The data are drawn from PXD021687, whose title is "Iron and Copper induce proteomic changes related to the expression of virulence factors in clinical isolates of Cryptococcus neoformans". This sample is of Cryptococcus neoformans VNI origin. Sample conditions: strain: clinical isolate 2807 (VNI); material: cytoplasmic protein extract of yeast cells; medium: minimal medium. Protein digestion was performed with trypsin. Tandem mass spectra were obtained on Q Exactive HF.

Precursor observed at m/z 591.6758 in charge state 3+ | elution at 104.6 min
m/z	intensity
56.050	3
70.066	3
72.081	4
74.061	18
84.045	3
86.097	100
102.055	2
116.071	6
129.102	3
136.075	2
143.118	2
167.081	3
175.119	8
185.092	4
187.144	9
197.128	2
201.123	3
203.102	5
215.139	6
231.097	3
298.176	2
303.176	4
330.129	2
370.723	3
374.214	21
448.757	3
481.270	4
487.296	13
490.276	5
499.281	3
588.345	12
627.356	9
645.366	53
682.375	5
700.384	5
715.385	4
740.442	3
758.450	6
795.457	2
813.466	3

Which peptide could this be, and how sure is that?
1. ETDKLILTTLGTLAQR - high, 99%

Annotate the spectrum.
* 74.061 = immonium T
* 84.045 = immonium E-H2O
* 86.097 = immonium L/I
* 102.055 = a1
* 175.119 = y1
* 187.144 = LT-CO internal
* 197.128 = LT-H2O internal
* 203.102 = a2
* 215.139 = LT internal
* 231.097 = b2
* 303.176 = y2
* 370.723 = y7-H2O++
* 374.214 = y3
* 448.757 = b8-H2O++
* 487.296 = y4
* 499.281 = b9-H2O++
* 588.345 = y5
* 627.356 = y6-H2O
* 645.366 = y6
* 682.375 = b6-H2O
* 700.384 = b6
* 740.442 = y7-H2O
* 758.450 = y7
* 795.457 = b7-H2O
* 813.466 = b7

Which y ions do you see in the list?
y1, y2, y3, y4, y5, y6 and y7.

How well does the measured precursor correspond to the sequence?
The theoretical value, m/z 591.6754, yields a relative error of +0.7 ppm.